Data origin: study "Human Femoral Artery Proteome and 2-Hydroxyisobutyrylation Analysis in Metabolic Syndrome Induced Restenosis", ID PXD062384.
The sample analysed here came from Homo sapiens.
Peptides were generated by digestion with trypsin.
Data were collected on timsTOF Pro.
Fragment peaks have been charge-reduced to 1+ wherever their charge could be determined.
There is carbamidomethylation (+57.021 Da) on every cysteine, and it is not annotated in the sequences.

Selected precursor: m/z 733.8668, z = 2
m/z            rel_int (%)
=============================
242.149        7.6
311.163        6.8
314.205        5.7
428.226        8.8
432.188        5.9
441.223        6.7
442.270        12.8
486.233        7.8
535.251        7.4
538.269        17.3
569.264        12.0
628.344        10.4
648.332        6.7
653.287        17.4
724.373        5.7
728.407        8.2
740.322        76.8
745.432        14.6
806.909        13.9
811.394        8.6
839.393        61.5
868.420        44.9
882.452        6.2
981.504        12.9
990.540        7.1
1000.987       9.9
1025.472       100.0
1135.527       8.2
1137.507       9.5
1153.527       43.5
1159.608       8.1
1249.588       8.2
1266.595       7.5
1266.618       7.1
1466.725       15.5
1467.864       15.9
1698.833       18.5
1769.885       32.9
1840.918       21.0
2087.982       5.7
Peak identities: y4+ (538.27), y5+ +D (653.29), y6+ +S (740.32), y7+ +V (839.39), y8+ +W (1025.47), y9+ +Q (1153.53), y10+ +I (1266.62), b3+ +TVI (314.21), b4+ +Q (442.27), b5+ +W (628.34), y9-H2O+ (1135.53), y10-NH3+ (1249.59), precursor+ (1466.73), internal-IQ (242.15)
Peptide candidates:
- TVIQWVSDFSER (confident, 99%)
Explained intensity: 56% | Cleavages seen: 7 of 11 | Protein match: Cytoplasmic dynein 1 heavy chain 1 (DYNC1H1, Q14204) | Taxon: Homo sapiens | Measured neutral mass: 1465.719 Da